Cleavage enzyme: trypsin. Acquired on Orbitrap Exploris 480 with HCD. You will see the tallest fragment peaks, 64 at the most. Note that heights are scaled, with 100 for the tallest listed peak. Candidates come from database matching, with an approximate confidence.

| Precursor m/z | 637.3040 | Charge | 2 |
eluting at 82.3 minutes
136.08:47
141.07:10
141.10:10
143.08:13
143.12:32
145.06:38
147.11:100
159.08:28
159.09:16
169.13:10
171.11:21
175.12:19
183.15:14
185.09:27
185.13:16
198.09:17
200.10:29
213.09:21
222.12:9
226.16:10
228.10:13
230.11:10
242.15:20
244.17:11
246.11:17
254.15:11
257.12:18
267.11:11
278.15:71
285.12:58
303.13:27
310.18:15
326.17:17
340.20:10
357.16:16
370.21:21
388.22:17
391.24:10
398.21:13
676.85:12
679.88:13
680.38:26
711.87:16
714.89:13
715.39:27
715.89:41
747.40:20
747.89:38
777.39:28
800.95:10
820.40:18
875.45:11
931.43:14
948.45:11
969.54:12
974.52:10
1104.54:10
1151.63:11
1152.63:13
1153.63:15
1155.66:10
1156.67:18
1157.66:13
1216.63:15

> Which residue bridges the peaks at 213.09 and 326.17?
Peak-to-peak difference 113.08; matches leucine or isoleucine (L/I), residue mass 113.08.

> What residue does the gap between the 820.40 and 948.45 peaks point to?
Peak-to-peak difference 128.05; matches glutamine (Q), residue mass 128.06.

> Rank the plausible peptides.
1. DPLQYEAFYK (probable)

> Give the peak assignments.
147.11: y1 | 136.08: imm Y | 185.09: a2 | 213.09: b2 | 820.40: y6 | 326.17: b3 | 310.18: y2 | 931.43: y7-17 | 948.45: y7

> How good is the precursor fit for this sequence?
Compared with the calculated m/z (637.3086), the error amounts to -7.2 ppm.